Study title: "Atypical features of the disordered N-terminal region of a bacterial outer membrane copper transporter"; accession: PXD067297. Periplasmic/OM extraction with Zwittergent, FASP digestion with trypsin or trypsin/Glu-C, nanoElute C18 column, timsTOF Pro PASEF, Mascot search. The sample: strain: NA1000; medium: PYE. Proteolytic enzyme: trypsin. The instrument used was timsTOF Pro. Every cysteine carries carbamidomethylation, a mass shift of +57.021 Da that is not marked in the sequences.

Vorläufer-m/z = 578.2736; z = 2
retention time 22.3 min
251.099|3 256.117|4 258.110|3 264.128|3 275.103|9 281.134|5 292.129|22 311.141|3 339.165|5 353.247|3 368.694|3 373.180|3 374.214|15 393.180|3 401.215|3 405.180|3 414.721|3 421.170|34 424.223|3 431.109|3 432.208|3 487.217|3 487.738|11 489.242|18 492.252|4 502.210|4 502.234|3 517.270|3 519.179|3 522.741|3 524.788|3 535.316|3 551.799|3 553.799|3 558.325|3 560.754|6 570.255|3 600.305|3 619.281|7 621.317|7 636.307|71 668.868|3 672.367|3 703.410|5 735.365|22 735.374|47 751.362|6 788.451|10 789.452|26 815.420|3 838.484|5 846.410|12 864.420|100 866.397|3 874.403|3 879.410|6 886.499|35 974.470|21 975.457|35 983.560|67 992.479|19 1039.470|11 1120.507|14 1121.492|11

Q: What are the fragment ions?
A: 374.214: y3 +QAR | 489.242: y4 +D | 636.307: y5 +F | 735.374: y6 +V | 864.420: y7 +E | 992.479: y8 +Q | 292.129: b2 +YQ | 421.170: b3 +E | 619.281: y5-17 | 846.410: y7-18 | 974.470: y8-18 | 975.457: y8-17 | 487.738: y8-18^2 | 275.103: b2-17 | 502.234: b4-18 | 393.180: a3 | 258.110: int(QE)

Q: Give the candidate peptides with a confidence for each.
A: YQEVFDQAR
Match confidence: 99%